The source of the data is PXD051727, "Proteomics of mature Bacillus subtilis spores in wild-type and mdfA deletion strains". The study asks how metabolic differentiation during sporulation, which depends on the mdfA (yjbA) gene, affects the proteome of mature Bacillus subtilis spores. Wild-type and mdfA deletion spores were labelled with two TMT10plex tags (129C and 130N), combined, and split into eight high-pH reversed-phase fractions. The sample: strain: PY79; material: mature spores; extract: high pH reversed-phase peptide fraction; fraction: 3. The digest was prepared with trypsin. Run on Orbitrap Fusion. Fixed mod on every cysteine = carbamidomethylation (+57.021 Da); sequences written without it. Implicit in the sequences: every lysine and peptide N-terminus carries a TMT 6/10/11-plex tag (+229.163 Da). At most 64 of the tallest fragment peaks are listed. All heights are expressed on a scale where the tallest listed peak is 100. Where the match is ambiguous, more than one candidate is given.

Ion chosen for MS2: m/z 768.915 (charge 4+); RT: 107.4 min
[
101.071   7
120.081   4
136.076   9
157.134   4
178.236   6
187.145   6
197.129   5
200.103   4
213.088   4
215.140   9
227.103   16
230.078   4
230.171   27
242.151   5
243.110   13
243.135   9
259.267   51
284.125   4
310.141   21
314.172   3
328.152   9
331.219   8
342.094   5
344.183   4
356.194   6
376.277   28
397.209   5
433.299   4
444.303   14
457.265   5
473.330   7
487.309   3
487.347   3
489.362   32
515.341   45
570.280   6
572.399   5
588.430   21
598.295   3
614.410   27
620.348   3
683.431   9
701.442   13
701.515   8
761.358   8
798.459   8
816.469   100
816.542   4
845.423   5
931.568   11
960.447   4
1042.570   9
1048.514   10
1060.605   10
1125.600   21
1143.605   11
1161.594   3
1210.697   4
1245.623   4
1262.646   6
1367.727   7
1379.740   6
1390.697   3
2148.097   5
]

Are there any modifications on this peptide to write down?
No modifications to list.

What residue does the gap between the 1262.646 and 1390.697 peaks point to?
The separation is 128.051, consistent with glutamine (Q) at residue mass 128.059.

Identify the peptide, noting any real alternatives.
1) TIAVSDPETIELAIQTLKEENDNA [almost certain, 99%]

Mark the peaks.
Imm-Q at 101.071, TI-CO internal at 187.145, TI-H2O internal at 197.129, DP internal at 213.088, TI internal at 215.140, PE internal at 227.103, ND internal at 230.078, tag ion at 230.171, IQ internal at 242.151, IE internal at 243.135, PET-H2O internal at 310.141, ELA internal at 314.172, PET internal at 328.152, b1 at 331.219, ETI internal at 344.183, b2 at 444.303, TIEL internal at 457.265, KE internal at 487.309, a3 at 487.347, b3 at 515.341, PETIE internal at 570.280, TLK internal at 572.399, b4 at 614.410, b5-H2O at 683.431, b5 at 701.442, b6-H2O at 798.459, b6 at 816.469, b8 at 1042.570, y7 at 1048.514, b9-H2O at 1125.600, b9 at 1143.605, y8 at 1161.594, y9-NH3 at 1245.623, y9 at 1262.646, b11-H2O at 1367.727, y10 at 1390.697

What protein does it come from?
Malonyl CoA-acyl carrier protein transacylase (fabD, P71019), residues 294 to 317.

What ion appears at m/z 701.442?
At m/z 701.442: b5, corresponding to the first 5 residues (TIAVS), charge 1+.